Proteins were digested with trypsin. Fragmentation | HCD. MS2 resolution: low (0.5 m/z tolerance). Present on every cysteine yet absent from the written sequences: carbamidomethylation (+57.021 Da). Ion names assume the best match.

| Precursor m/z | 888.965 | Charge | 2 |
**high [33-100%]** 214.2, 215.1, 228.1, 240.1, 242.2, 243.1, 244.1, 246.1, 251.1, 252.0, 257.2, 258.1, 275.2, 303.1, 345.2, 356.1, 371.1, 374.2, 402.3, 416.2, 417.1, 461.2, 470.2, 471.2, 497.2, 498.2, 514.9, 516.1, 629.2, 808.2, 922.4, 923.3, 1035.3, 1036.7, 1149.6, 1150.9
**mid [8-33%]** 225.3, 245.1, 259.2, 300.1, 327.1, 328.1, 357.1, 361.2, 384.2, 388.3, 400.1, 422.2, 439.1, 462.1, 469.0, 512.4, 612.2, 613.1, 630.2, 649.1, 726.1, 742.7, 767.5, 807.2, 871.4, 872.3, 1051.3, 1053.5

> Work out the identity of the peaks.
257.2 → y2-18
275.2 → y2
374.2 → y3
388.3 → a4
416.2 → b4
461.2 → y4
497.2 → b5-18
498.2 → b5-17
922.4 → y9
1149.6 → y11

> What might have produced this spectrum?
{"LGMNVLNLDGTSTSVQK": "very strong"}

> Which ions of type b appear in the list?
b4.

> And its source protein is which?
Aspartate carbamoyltransferase catalytic subunit (pyrB, P05654), residues 61 to 77.

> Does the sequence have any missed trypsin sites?
No missed cleavages.

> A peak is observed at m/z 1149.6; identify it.
The peak at m/z 1149.6 is assigned to y11, which represents the last 11 residues (NLDGTSTSVQK), charge 1+.